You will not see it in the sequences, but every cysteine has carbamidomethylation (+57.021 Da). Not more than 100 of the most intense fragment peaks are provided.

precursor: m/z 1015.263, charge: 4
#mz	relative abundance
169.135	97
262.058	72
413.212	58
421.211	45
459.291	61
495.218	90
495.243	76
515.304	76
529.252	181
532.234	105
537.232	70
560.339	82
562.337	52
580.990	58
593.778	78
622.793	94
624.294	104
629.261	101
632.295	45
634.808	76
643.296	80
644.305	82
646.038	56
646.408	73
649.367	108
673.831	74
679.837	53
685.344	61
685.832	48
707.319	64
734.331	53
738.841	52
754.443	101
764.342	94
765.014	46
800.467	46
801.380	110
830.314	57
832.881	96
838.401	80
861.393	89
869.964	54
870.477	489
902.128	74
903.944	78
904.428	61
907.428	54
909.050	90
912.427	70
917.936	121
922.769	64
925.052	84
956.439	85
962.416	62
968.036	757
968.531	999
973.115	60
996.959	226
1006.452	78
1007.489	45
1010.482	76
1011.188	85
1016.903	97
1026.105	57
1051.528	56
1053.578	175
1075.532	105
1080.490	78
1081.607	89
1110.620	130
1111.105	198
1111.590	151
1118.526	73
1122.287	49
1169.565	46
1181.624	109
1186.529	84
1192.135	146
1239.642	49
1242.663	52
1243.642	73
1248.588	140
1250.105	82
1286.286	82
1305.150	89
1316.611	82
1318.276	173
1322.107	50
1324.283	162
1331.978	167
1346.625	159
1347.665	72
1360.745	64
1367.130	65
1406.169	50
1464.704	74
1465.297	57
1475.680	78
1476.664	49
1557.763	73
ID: no peptide assigned
Observed mass: 4057.023 Da

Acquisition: This sample is of Ovis aries origin. The proteins had been digested by trypsin. Source instrument: timsTOF Pro.